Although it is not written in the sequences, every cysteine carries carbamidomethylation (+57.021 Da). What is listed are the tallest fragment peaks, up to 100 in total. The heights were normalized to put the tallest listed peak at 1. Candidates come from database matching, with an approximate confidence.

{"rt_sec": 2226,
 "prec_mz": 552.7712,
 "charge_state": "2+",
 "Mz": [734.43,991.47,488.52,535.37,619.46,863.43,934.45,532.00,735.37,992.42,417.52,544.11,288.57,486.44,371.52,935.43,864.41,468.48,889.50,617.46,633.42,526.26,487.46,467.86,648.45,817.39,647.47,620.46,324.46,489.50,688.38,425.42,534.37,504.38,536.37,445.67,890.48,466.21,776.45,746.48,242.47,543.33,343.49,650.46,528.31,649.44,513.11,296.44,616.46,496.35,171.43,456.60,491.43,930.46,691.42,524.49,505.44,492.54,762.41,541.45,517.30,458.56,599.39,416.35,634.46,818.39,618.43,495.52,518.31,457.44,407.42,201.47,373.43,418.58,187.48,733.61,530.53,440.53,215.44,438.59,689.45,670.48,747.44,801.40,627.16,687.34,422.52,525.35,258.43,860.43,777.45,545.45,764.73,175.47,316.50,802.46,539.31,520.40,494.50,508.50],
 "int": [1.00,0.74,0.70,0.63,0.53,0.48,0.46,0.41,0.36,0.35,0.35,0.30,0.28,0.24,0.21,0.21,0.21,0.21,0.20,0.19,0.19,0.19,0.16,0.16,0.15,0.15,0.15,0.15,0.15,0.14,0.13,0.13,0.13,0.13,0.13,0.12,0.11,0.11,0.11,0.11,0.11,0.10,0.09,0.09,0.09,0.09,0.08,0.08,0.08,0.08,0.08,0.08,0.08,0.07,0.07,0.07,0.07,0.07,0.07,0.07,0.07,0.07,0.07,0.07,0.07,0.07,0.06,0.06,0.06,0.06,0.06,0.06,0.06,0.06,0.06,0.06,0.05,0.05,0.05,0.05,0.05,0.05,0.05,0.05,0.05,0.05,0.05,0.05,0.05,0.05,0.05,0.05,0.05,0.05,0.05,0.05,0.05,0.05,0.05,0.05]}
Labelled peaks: 175.47 y1 +R; 288.57 y2 +L; 417.52 y3 +E; 488.52 y4 +A; 619.46 y5 +M; 734.43 y6 +D; 863.43 y7 +E; 934.45 y8 +A; 467.86 y8(2+); 991.47 y9 +G; 496.35 y9(2+); 171.43 b2 +IG; 242.47 b3 +A; 371.52 b4 +E; 486.44 b5 +D; 617.46 b6 +M; 688.38 b7 +A; 817.39 b8 +E; 930.46 b9 +L; 599.39 b6-18; 670.48 b7-18; 343.49 a4; 544.11 precursor-18(2+); 418.58 y3 iso1; 489.50 y4 iso1; 618.43 b6 iso1; 620.46 y5 iso1; 689.45 b7 iso1; 735.37 y6 iso1; 818.39 b8 iso1; 864.41 y7 iso1; 935.43 y8 iso1; 992.42 y9 iso1
Interpretation: IGAEDMAELR, 0.99
PTMs: none
Molecular formula: C45H77N13O17S
Theoretical neutral mass: 1103.5281 Da
Bond coverage: 9 of 9
From protein: non-specific serine/threonine protein kinase (CHLRE_11g467568v5, A0A2K3D7A2)
Organism: Chlamydomonas reinhardtii
Precursor neutral mass: 1103.528 Da
Order not fixed by the main ion series: none

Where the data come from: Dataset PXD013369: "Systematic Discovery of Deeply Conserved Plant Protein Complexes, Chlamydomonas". The material is from Chlamydomonas reinhardtii. Conditions of this sample: run type: fraction series; material: whole cells; fraction: 50. Enzyme: trypsin. The experiment used CID for fragmentation. Fragments were measured at unit resolution, so match them within 0.5 m/z.